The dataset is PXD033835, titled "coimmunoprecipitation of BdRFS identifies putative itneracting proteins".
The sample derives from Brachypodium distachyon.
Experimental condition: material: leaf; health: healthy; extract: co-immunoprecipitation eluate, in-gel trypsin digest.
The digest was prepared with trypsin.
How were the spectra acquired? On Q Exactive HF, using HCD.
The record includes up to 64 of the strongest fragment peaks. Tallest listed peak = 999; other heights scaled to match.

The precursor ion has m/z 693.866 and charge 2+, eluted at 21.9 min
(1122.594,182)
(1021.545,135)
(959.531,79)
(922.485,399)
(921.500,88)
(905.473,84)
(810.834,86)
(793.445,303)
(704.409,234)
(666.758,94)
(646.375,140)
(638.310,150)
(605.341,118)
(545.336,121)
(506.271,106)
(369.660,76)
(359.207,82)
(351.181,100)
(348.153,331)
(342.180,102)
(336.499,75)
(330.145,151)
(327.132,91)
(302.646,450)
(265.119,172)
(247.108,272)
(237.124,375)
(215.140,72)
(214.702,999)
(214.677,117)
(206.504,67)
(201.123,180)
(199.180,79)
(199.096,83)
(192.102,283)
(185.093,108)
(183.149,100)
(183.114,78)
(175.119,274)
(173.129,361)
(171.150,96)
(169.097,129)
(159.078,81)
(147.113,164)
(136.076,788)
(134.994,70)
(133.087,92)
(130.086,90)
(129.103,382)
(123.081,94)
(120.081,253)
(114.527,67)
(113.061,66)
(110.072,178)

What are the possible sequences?
YTTVQ[Deamidated]FTGEVLK (99%)

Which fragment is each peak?
* 147.113 = y1+
* 545.336 = y5+
* 646.375 = y6+
* 793.445 = y7+
* 922.485 = y8+
* 1021.545 = y9+
* 1122.594 = y10+
* 265.119 = b2+
* 129.103 = y1-H2O+
* 130.086 = y1-NH3+
* 905.473 = y8-NH3+
* 247.108 = b2-H2O+
* 348.153 = b3-H2O+
* 237.124 = a2+
* 120.081 = immonium F
* 136.076 = immonium Y

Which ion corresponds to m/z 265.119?
m/z 265.119 is b2+: the first 2 residues (YT), charge 1+.

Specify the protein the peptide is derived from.
Vacuolar proton pump subunit B (LOC100844274, I1HQW0), residues 83 to 94; number of other genes with the same peptide: 2.

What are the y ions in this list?
y1, y5, y6, y7, y8, y9 and y10.

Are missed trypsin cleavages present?
No site was missed.